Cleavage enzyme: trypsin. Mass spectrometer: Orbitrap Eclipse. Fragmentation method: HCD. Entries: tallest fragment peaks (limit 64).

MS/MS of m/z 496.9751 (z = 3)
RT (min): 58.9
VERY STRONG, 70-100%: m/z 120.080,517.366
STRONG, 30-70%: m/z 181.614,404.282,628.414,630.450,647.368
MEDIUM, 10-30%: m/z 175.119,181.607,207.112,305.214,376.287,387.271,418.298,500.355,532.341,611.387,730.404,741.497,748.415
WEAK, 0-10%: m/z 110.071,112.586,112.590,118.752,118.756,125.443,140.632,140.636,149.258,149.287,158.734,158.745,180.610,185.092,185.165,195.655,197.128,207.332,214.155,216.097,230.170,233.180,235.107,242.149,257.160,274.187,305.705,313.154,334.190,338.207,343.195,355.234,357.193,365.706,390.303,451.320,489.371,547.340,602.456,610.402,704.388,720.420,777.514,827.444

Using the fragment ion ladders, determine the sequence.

The precursor at m/z 496.9751, charge 3+, has a neutral mass of 1487.903 Da.

The y series is read from the C-terminus and starts from water plus a proton (19.018):
y1 175.119: +156.101 = R
y2 274.187: +99.068 = V
y3 387.271: +113.084 = L/I
y4 500.355: +113.084 = L/I
y5 628.414: +128.059 = Q
y6 741.497: +113.083 = L/I
Remaining mass between the last y ion and MH+: 747.41 = an unread stretch

The b series is read from the N-terminus and starts from a proton (1.007):
b1 418.298: +417.291 = L/I with the terminal +304.21
b2 532.341: +114.043 = N
b3 647.368: +115.027 = D
b4 748.415: +101.047 = T

Match = [+304.2071]-LNDTIQLLVR, mass (calc.) = 1487.900 Da. The ladders do not distinguish L from I.

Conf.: very high, 99%
Ions assigned:
175.119,y1
257.160,y2-NH3
274.187,y2
305.214,whole tag
343.195,internal-TIQ
355.234,internal-IQL
387.271,y3
390.303,a1
418.298,b1
500.355,y4
532.341,b2
611.387,y5-NH3
628.414,y5
647.368,b3
720.420,a4
730.404,b4-H2O
741.497,y6
748.415,b4